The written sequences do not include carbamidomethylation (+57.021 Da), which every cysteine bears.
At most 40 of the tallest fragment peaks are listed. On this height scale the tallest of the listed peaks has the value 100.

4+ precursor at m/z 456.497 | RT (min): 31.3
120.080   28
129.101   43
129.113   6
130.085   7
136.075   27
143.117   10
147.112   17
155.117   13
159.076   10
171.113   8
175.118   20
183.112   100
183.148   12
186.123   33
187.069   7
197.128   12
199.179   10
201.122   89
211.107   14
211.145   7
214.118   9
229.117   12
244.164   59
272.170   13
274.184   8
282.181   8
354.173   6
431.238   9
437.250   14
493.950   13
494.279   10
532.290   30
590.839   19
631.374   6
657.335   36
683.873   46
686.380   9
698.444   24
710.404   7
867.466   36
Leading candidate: EVDLGEGKKPIGYYVR
P(correct): 99%
Not ruled out: -
Mods: none; Calculated mass: 1821.9625 Da; Matched intensity: 54%; Backbone bonds with an ion: 9 of 15; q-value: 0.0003; Neutral mass: 1821.959 Da; Stretches of unproven order: E1-V2, G5-E6, G7-K9, P10-I11, G12-Y13
Ion assignments:
| m/z | ion |
|---|---|
| 129.113 | imm. R |
| 136.075 | imm. Y |
| 143.117 | int LG-CO |
| 159.076 | int GE-CO |
| 171.113 | int LG |
| 175.118 | y1 |
| 183.148 | int PI-CO |
| 186.123 | int GK |
| 187.069 | int GE |
| 201.122 | a2 |
| 211.107 | b2-H2O |
| 211.145 | int PI |
| 229.117 | b2 |
| 274.184 | y2 |
| 437.250 | y3 |
| 493.950 | y13^3 |
| 532.290 | y14^3 |
| 590.839 | y10^2 |
| 657.335 | y5 |
| 683.873 | y12^2 |
| 867.466 | y7 |

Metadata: Sample species: Caenorhabditis elegans. Conditions of this sample: material: embryos; treatment: heat stress (26 °C); extract: GFP-Trap immunoprecipitation. The protease used was trypsin. MS instrument: Orbitrap Exploris 480 | fragmentation: HCD.